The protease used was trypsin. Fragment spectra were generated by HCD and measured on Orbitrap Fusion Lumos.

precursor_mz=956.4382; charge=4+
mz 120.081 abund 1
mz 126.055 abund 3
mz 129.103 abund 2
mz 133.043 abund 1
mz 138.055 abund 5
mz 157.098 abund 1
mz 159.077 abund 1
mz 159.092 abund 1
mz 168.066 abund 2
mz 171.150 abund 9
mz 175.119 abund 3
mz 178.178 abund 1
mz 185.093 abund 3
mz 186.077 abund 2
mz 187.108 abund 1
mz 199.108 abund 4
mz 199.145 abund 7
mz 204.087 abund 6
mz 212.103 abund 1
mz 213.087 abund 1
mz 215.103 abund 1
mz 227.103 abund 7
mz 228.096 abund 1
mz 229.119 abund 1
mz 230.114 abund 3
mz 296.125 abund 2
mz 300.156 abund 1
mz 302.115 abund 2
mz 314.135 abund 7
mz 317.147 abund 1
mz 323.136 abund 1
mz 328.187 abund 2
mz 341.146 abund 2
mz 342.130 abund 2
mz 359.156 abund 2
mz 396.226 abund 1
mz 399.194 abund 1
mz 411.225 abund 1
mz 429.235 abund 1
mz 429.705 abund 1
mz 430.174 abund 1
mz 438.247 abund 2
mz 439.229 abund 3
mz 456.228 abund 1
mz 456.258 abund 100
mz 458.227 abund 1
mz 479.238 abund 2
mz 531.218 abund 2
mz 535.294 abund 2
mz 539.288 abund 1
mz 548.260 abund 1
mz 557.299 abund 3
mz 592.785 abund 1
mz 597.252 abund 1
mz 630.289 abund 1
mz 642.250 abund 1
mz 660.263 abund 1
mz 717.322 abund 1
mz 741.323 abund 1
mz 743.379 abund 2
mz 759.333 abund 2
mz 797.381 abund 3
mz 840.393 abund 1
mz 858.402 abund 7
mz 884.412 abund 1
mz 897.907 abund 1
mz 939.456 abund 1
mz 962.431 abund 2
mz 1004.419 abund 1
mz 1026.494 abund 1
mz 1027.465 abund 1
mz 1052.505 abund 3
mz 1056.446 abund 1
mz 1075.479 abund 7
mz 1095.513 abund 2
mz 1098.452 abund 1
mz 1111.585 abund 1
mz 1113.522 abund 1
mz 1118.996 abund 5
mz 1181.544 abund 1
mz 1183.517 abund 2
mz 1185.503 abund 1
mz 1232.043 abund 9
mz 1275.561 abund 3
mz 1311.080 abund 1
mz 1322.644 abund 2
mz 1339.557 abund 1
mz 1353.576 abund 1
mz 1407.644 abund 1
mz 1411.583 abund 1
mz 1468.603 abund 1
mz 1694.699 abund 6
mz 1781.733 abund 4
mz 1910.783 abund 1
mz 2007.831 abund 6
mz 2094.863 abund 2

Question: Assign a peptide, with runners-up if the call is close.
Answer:
  VVETQWDVSSAASPESPEEC[Carbamidomethyl]ARPEEPASPEDPPSR, probability 99%

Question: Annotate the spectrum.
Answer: 175.119 is y1 | 456.258 is y4 | 797.381 is y7 | 399.194 is y7++ | 884.412 is y8 | 1052.505 is y10 | 1181.544 is y11 | 1407.644 is y13 | 897.907 is y16++ | 962.431 is y17++ | 1075.479 is y19++ | 717.322 is y19+++ | 1118.996 is y20++ | 1183.517 is y21++ | 1232.043 is y22++ | 1275.561 is y23++ | 1311.080 is y24++ | 199.145 is b2 | 328.187 is b3 | 429.235 is b4 | 557.299 is b5 | 743.379 is b6 | 858.402 is b7 | 438.247 is y4-H2O | 439.229 is y4-NH3 | 411.225 is b4-H2O | 539.288 is b5-H2O | 840.393 is b7-H2O | 939.456 is b8-H2O | 1026.494 is b9-H2O | 1113.522 is b10-H2O | 171.150 is a2 | 157.098 is internal-SP-CO | 159.077 is internal-SA | 185.093 is internal-SP | 187.108 is internal-VS | 199.108 is internal-PE-CO | 212.103 is internal-TQ-H2O | 213.087 is internal-DP | 215.103 is internal-DV | 227.103 is internal-PE | 229.119 is internal-VE | 230.114 is internal-TQ | 296.125 is internal-SPE-H2O | 302.115 is internal-WD | 314.135 is internal-SPE | 317.147 is internal-SSAA | 341.146 is internal-ETQ-H2O | 342.130 is internal-PED | 359.156 is internal-ETQ | 430.174 is internal-QWD | 458.227 is internal-VETQ | 531.218 is internal-TQWD | 597.252 is internal-PASPED | 133.043 is imm. C(cam) | 159.092 is imm. W